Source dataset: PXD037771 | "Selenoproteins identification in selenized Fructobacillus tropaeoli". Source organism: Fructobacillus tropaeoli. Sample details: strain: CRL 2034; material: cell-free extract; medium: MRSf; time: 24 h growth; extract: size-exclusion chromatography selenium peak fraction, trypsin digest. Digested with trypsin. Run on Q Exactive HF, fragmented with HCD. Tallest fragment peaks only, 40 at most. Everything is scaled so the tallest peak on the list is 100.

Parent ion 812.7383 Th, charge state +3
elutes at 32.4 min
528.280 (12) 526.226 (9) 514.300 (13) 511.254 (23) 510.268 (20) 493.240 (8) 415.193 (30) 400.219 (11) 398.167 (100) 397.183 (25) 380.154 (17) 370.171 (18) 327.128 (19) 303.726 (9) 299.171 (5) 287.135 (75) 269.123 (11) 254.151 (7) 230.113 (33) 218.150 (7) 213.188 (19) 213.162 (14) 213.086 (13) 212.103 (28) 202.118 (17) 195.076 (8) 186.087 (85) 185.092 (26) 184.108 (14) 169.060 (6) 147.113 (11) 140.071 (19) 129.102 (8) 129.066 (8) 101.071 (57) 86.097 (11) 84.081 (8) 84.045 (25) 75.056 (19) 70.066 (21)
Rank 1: QTGQLPNDAQQGQTAGNGRPQAAK
How sure: 90%
Modified residues: none | Formula: C98H162N36O37 | Matched intensity: 79% | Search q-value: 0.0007 | Precursor neutral mass: 2435.193 Da | Residues the ladder does not order: Q1-T2, P6-R19, P20-A22
Explained peaks:
528.280 (12)[b5] 526.226 (9)[internal-PNDAQ] 514.300 (13)[y5] 511.254 (23)[b5-NH3] 510.268 (20)[b5-H2O] 493.240 (8)[?] 415.193 (30)[b4] 400.219 (11)[y4-NH3] 398.167 (100)[b4-NH3] 397.183 (25)[b4-H2O] 380.154 (17)[?] 370.171 (18)[?] 327.128 (19)[internal-PND] 303.726 (9)[?] 299.171 (5)[internal-GQL] 287.135 (75)[b3] 269.123 (11)[b3-H2O] 254.151 (7)[?] 230.113 (33)[b2] 218.150 (7)[y2] 213.188 (19)[?] 213.162 (14)[?] 213.086 (13)[b2-NH3] 212.103 (28)[b2-H2O] 202.118 (17)[a2] 195.076 (8)[?] 186.087 (85)[internal-GQ] 185.092 (26)[?] 184.108 (14)[?] 169.060 (6)[?] 147.113 (11)[y1] 140.071 (19)[?] 129.102 (8)[y1-H2O] 129.066 (8)[internal-AG] 101.071 (57)[a1] 86.097 (11)[L/I immonium] 84.081 (8)[K-NH3 immonium] 84.045 (25)[Q-NH3 immonium] 75.056 (19)[?] 70.066 (21)[P immonium]